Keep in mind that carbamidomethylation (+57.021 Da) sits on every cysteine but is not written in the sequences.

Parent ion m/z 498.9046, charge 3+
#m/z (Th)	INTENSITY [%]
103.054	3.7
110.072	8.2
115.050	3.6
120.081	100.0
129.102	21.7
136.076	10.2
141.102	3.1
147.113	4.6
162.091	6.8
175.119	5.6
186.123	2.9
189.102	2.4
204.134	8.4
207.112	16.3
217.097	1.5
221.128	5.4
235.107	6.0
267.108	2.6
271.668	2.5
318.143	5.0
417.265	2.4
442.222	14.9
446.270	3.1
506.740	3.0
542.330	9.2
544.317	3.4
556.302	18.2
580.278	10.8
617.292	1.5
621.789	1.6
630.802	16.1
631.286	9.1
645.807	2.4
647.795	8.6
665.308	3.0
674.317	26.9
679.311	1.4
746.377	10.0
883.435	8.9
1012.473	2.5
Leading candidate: FSTFEHDGQK(gg)GK, high, 99%
Backbone bonds with an ion: 9 of 11
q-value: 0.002
Order taken from the database: D7-Q9
Explained peaks: y1 147.113 | y2 204.134 | y3 446.270 | y6 746.377 | y7 883.435 | y7++ 442.222 | y8 1012.473 | y8++ 506.740 | y9++ 580.278 | y10++ 630.802 | y11++ 674.317 | b2 235.107 | y1-H2O 129.102 | y2-H2O 186.123 | y10-H2O++ 621.789 | y11-H2O++ 665.308 | b2-H2O 217.097 | b3-H2O 318.143 | a2 207.112 | internal EH 267.108 | H immonium 110.072 | F immonium 120.081

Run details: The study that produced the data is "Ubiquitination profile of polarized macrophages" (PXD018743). The biological material was derived from Mus musculus. Recorded for this sample: material: macrophages; treatment: vehicle (PBS); extract: K-ε-GG ubiquitin remnant peptide enrichment. The proteins had been digested by trypsin. Measured on Q Exactive (HCD).